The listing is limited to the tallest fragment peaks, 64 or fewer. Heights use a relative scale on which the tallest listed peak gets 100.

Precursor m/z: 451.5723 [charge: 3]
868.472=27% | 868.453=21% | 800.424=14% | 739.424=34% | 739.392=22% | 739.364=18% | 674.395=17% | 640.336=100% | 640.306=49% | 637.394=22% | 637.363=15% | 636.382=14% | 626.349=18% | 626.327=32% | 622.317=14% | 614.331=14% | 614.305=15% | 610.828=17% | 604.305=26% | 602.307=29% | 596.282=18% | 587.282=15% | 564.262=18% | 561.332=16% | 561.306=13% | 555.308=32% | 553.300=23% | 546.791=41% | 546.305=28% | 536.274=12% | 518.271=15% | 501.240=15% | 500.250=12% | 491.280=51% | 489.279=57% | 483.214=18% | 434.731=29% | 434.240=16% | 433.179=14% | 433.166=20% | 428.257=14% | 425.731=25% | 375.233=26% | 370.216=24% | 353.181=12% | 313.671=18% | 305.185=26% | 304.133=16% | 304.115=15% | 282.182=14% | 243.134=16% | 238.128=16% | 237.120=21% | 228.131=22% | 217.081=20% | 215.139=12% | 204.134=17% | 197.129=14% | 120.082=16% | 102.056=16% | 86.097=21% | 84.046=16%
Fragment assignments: y6 (640.336) | y8²⁺ (434.731) | y3 (305.185) | y8-H2O²⁺ (425.731) | y5 (553.300) | y7 (739.392) | imm(L/I) (86.097) | y8 (868.453) | y2 (204.134) | imm(E-H2O) (84.046) | imm(E) (102.056) | imm(F) (120.082) | y4-H2O (434.240) | y10-H2O²⁺ (518.271) | b6 (614.305) | y6-H2O (622.317) | b3-H2O (282.182) | b8 (800.424) | b4 (428.257) | y5-NH3 (536.274)
Candidate peptides:
- LSVQGEVSTFTGK	secure
PTMs: none
Molecular formula: C59H97N15O21
Monoisotopic mass: 1351.6983 Da
Error: -2.4 ppm
Share of listed intensity explained: 32%
Bond coverage: 7 of 12
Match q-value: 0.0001
Protein match: Malectin (MLEC, Q14165)
Position in protein: 178-190
Species: Homo sapiens

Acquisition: Sample from Homo sapiens. Tryptic peptides from 4 µg cell lysate, injected onto 2 m monolithic silica C18 capillary column (100 µm i.d.), 8 h gradient at 500 nL/min, TripleTOF 5600. Sample details: material: induced pluripotent stem cells; strain: 32R1-P32. Enzyme used for proteolysis: trypsin. Instrument | TripleTOF 5600.